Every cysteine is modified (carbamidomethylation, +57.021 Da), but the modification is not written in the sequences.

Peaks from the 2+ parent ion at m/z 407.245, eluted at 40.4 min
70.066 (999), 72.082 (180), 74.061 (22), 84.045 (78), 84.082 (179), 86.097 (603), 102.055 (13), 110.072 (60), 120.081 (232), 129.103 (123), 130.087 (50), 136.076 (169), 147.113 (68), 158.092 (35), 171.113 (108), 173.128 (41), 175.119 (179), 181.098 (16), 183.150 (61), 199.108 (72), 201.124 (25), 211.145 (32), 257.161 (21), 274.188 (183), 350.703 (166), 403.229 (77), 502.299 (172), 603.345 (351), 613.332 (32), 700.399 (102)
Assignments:
- Imm-P, 70.066
- Imm-V, 72.082
- Imm-T, 74.061
- Imm-E-H2O, 84.045
- Imm-L/I, 86.097
- Imm-E, 102.055
- y(1)-NH3, 158.092
- internal PT-CO, 171.113
- internal TV-CO, 173.128
- y(1), 175.119
- internal PT-H2O, 181.098
- a(2), 183.150
- internal PT, 199.108
- internal TV, 201.124
- b(2), 211.145
- y(2)-NH3, 257.161
- y(2), 274.188
- y(6)²⁺, 350.703
- y(3), 403.229
- y(4), 502.299
- y(5), 603.345
- y(6), 700.399
Putative IDs:
  LPTVEVR | very high
Monoisotopic mass: 812.4756 Da; Backbone bonds with an ion: 6 of 6; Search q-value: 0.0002; Residues the ladder does not order: none

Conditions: Sample source (organism): Arabidopsis thaliana. Conditions of this sample: strain: Col-0; material: roots; treatment: naphthyl acetic acid; dose: 5 µM; time: 3 days after treatment (17 days growth); medium: 0.3x Murashige and Skoog, 1% sucrose, liquid; extract: anti-GFP co-immunoprecipitation of crosslinked microsomes. Proteins were digested with trypsin. The mass spectrometer used for acquisition was Q Exactive.